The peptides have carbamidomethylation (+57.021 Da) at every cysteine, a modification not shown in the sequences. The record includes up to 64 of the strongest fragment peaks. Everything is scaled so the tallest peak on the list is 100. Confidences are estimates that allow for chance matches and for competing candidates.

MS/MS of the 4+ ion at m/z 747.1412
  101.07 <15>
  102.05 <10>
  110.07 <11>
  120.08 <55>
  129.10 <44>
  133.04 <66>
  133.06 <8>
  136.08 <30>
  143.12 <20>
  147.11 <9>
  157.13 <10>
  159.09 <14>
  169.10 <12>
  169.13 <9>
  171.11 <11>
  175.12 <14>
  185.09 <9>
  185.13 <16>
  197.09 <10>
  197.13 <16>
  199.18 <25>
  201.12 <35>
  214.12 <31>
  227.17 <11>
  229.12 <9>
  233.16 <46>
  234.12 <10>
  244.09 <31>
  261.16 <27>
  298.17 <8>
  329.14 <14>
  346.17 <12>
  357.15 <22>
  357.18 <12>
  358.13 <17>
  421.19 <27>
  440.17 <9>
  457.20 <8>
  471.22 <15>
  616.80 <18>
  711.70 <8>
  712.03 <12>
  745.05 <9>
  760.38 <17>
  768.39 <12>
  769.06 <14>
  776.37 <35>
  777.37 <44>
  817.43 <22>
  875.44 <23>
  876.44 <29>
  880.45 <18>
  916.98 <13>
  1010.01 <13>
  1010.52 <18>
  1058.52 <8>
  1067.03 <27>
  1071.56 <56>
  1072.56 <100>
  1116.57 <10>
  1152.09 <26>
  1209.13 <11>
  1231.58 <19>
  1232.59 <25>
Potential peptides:
1. VNDQLIAVNGESLLGKTNQDAMETLRR	90%
Elemental formula: C124H213N39O44S; Theoretical neutral mass: 2984.5349 Da; Explained intensity: 20%; Backbone bonds with an ion: 10 of 26; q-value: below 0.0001
Annotation:
* 175.12 = y1
* 760.38 = y13²⁺
* 916.98 = y16²⁺
* 1010.01 = y18²⁺
* 1067.03 = y19²⁺
* 711.70 = y19³⁺
* 1116.57 = y20²⁺
* 1152.09 = y21²⁺
* 768.39 = y21³⁺
* 214.12 = b2
* 329.14 = b3
* 457.20 = b4
* 1058.52 = y19-NH3²⁺
* 197.09 = b2-NH3
* 440.17 = b4-NH3
* 101.07 = Q immonium
* 102.05 = E immonium
* 712.03 = y19³⁺+i
* 1010.52 = y18²⁺+i

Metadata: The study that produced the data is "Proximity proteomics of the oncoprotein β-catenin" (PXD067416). The sample was sourced from Homo sapiens. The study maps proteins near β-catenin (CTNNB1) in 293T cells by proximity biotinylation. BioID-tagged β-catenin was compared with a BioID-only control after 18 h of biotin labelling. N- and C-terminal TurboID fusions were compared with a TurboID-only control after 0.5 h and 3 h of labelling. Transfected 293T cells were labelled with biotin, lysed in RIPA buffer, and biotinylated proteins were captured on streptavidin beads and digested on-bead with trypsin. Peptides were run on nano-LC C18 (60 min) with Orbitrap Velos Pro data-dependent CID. Sample details: strain: HEK293T; material: cells, streptavidin pull-down of biotinylated proteins; treatment: biotin; dose: 500 µM biotin; time: 3 h biotin labelling; medium: DMEM with 10% fetal bovine serum. Proteins were digested with trypsin. Spectra from LTQ Orbitrap Velos, fragmentation method HCD.